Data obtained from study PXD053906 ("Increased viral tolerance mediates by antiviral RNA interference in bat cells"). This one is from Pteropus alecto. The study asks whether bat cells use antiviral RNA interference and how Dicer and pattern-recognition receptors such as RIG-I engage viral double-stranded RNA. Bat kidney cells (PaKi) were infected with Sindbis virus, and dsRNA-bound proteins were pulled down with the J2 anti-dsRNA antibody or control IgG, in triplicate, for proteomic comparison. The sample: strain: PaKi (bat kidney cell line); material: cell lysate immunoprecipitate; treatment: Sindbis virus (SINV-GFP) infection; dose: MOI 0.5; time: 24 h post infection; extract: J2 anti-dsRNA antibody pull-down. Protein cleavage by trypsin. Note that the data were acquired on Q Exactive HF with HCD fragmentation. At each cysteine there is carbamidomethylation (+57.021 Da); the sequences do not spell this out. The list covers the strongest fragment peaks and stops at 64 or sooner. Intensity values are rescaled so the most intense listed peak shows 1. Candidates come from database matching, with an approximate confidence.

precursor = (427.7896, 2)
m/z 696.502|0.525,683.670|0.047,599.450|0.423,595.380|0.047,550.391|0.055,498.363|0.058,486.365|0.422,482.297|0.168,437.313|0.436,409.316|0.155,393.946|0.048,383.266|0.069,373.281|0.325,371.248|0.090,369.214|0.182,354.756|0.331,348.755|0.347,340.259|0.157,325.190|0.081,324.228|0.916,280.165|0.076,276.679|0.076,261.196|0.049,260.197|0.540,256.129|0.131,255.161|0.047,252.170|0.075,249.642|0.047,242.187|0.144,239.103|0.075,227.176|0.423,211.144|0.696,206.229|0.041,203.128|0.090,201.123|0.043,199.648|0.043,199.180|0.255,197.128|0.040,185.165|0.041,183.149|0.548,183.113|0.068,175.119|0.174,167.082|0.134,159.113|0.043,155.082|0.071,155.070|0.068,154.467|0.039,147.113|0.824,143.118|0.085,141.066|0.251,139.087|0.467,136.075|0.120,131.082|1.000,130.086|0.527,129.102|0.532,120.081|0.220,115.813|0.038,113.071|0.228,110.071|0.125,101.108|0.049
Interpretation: GTPILILK 0.99
Mods: none
Theoretical neutral mass: 853.5637 Da
Precursor mass error: +1.1 ppm
Cleavages seen: 6 of 7
Protein match: BPI fold-containing family B member 3 (PAL_GLEAN10024228, L5JYF0)
Residues: 157-164
Protein's organism: Pteropus alecto
Measured neutral mass: 853.565 Da
Order not fixed by the main ion series: G1-T2
Peaks accounted for: 131.08 = a(2), 324.23 = internal-PIL, 147.11 = y(1), 211.14 = internal-PI, 183.15 = internal-PI-28, 260.20 = y(2), 129.10 = y(1)-18, 130.09 = y(1)-17, 696.50 = y(6), 437.31 = internal-PILI, 227.18 = internal-IL, 599.45 = y(5), 486.37 = y(4), 348.76 = y(6)^2, 373.28 = y(3), 199.18 = internal-IL-28, 141.07 = b(2)-18, 369.21 = b(4), 482.30 = b(5), 340.26 = internal-ILI, 242.19 = y(2)-18, 256.13 = b(3), 101.11 = K immonium, 595.38 = b(6)